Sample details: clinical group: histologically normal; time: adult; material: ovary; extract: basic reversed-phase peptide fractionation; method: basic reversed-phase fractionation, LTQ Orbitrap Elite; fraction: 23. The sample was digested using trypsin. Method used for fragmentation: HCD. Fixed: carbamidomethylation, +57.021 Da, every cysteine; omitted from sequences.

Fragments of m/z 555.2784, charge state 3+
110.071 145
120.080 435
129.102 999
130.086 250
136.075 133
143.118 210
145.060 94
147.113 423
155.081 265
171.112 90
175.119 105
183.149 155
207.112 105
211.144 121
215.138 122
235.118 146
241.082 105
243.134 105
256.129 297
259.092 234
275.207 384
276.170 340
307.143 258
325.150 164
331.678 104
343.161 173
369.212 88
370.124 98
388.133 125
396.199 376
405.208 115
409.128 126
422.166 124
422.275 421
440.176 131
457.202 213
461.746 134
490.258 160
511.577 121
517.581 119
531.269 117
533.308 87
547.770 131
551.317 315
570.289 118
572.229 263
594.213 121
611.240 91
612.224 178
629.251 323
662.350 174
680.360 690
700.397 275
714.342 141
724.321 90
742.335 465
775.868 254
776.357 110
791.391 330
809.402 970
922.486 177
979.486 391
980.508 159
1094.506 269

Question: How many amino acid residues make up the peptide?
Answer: Its length is 15 residues.

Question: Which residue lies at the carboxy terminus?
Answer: Lysine, symbol K.

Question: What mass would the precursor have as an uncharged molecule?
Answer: Mass (neutral) 1662.813 Da, computed as (m/z − 1.00728) × 3.

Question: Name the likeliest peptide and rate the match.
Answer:
* IPGTSNN(deam)GLEEEFKK	0.98

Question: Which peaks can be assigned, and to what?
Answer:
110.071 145 n/a
120.080 435 imm. F
129.102 999 y1-H2O+
130.086 250 y1-NH3+
136.075 133 n/a
143.118 210 GL-CO internal
145.060 94 n/a
147.113 423 y1+
155.081 265 PG internal
171.112 90 GL internal
175.119 105 n/a
183.149 155 a2+
207.112 105 n/a
211.144 121 b2+
215.138 122 LE-CO internal
235.118 146 n/a
241.082 105 EE-H2O internal
243.134 105 LE internal
256.129 297 PGT internal
259.092 234 EE internal
275.207 384 y2+
276.170 340 FK internal
307.143 258 n/a
325.150 164 n/a
331.678 104 y5-H2O++
343.161 173 PGTS internal
369.212 88 b4+
370.124 98 EEE-H2O internal
388.133 125 EEE internal
396.199 376 y6-H2O++
405.208 115 y6++
409.128 126 n/a
422.166 124 n/a
422.275 421 y3+
440.176 131 n/a
457.202 213 PGTSN internal
461.746 134 y7++
490.258 160 y8++
511.577 121 n/a
517.581 119 y14+++
531.269 117 n/a
533.308 87 y4-H2O+
547.770 131 y9++
551.317 315 y4+
570.289 118 b6+
572.229 263 PGTSNN(deam) internal
594.213 121 n/a
611.240 91 n/a
612.224 178 n/a
629.251 323 n/a
662.350 174 y5-H2O+
680.360 690 y5+
700.397 275 n/a
714.342 141 a8+
724.321 90 b8-H2O+
742.335 465 b8+
775.868 254 y14++
776.357 110 n/a
791.391 330 y6-H2O+
809.402 970 y6+
922.486 177 y7+
979.486 391 n/a
980.508 159 n/a
1094.506 269 n/a